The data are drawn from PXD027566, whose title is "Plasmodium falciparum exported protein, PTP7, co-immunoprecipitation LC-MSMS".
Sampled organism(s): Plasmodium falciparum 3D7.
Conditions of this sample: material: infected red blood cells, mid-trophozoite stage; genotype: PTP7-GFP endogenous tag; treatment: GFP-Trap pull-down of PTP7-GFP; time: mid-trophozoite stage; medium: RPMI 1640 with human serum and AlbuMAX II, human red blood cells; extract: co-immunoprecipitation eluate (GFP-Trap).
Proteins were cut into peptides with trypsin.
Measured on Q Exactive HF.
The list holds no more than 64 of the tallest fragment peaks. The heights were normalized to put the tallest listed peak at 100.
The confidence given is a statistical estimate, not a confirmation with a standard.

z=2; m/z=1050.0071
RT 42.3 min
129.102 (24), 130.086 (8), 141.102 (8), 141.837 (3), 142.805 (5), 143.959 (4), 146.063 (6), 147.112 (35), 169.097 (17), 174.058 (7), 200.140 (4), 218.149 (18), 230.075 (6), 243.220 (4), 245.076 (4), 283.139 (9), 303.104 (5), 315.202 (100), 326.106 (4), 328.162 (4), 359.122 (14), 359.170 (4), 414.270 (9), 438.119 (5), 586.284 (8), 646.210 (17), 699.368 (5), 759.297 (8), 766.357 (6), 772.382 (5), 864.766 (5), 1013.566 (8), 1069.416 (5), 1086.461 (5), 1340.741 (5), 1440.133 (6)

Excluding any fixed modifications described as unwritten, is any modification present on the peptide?
Yes. What should be reported: acetylation on the N-terminus.

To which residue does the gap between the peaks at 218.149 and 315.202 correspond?
The interval measures 97.053 and matches proline (P), residue mass 97.053.

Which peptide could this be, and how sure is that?
[Acetyl]-MEDNNLNNVLKNDEVPAK
Certainty: firm, 99%
Other candidates: none

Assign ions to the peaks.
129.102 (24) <y_1-H2O>, 130.086 (8) <y_1-NH3>, 141.102 (8) <internal PA-CO>, 141.837 (3) <n/a>, 142.805 (5) <n/a>, 143.959 (4) <n/a>, 146.063 (6) <a_1>, 147.112 (35) <y_1>, 169.097 (17) <internal PA>, 174.058 (7) <b_1>, 200.140 (4) <y_2-H2O>, 218.149 (18) <y_2>, 230.075 (6) <internal DN>, 243.220 (4) <n/a>, 245.076 (4) <internal ED>, 283.139 (9) <n/a>, 303.104 (5) <n/a>, 315.202 (100) <y_3>, 326.106 (4) <n/a>, 328.162 (4) <internal NNV>, 359.122 (14) <internal EDN>, 359.170 (4) <n/a>, 414.270 (9) <y_4>, 438.119 (5) <n/a>, 586.284 (8) <n/a>, 646.210 (17) <b_5>, 699.368 (5) <n/a>, 759.297 (8) <b_6>, 766.357 (6) <n/a>, 772.382 (5) <y_7>, 864.766 (5) <n/a>, 1013.566 (8) <y_9>, 1069.416 (5) <b_9-NH3>, 1086.461 (5) <n/a>, 1340.741 (5) <n/a>, 1440.133 (6) <n/a>